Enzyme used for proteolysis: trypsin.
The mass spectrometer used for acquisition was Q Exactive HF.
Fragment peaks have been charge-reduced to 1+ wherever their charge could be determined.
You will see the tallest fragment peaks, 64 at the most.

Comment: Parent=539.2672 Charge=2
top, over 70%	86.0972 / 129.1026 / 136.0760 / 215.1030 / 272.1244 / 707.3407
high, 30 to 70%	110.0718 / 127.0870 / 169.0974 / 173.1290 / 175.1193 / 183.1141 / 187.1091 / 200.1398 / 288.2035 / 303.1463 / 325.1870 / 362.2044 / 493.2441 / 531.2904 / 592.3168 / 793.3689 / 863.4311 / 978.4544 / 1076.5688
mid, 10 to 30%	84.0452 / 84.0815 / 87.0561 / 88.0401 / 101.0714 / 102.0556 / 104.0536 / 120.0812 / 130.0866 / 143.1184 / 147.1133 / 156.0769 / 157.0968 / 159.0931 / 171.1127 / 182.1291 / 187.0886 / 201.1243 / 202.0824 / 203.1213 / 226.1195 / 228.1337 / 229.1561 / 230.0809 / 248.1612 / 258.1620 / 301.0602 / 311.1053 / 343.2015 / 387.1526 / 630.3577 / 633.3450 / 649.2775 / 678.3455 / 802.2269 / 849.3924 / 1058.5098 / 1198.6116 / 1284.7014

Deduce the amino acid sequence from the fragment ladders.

The 2+ precursor ion, m/z 539.2672, has neutral mass 1076.520 Da.

For the y series, read from the C-terminus and start from water plus a proton (19.018):
y1 147.1133: +128.0955 = K
y2 248.1612: +101.0479 = T
y3 362.2044: +114.0432 = N
y4 493.2441: +131.0397 = M
y5 592.3168: +99.0727 = V
y6 707.3407: +115.0239 = D
y(n) 863.4311: +156.0904 = perhaps R, or G + V (order unknown)
y(n) 978.4544: +115.0233 = D
End of the y ladder to MH+: 99.07 = V

Reading from the N-terminal end, the b series starts at a proton (1.007):
b2 215.1030: +214.0957 = perhaps D + V (order unknown)
b3 272.1244: +57.0214 = G

Across the two ladders, b 272.1244 to the complement of y 707.3407: 99.07 = V

The matching sequence is VDGVDVMNTK, which has a calculated mass of 1076.517 Da.

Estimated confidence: 0.99
Labelled peaks: 707.3407: y6, 272.1244: b3, 215.1030: b2, 129.1026: y1-18, 187.1091: a2, 863.4311: y8, 978.4544: y9, 592.3168: y5, 493.2441: y4, 362.2044: y3, 147.1133: y1, 84.0815: K-17 immonium, 248.1612: y2, 130.0866: y1-17, 87.0561: N immonium, 104.0536: M immonium, 387.1526: int. DGVD, 88.0401: D immonium